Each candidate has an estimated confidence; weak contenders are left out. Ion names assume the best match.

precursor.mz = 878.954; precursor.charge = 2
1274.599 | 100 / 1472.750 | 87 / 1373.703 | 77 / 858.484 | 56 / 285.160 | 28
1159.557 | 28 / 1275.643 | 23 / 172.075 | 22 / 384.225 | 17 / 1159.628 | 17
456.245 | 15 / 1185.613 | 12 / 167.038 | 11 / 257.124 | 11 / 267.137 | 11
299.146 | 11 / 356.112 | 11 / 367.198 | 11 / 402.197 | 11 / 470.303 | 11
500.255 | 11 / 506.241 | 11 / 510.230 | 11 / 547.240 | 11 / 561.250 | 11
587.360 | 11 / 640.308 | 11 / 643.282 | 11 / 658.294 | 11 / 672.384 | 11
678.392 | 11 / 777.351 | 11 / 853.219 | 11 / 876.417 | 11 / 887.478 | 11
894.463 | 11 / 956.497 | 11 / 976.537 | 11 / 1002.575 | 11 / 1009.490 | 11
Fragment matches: 172.075 b2, 285.160 b3, 367.198 b4-NH3, 384.225 b4, 587.360 y4, 858.484 y7, 956.497 y8-NH3, 1274.599 y10, 1373.703 y11, 1472.750 y12
Peptide call: NGIVVDWDAAELIWR (0.90)
Modifications: none
Molecular formula: C81H121N21O23
Theoretical neutral mass: 1755.8944 Da
Intensity explained: 53%
Cleavages seen: 6 of 14

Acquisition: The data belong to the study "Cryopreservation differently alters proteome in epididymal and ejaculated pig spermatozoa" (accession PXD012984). Material from Sus scrofa domesticus was analysed. Sperm pellets extracted in urea/thiourea/CHAPS buffer, cleaned by 1D SDS-PAGE, in-gel trypsin digestion; nanoLC C18 180 min gradient on TripleTOF 5600, data-dependent acquisition for the spectral library and SWATH for quantification. Sample details: material: spermatozoa. Digested with trypsin. Measured on TripleTOF 5600.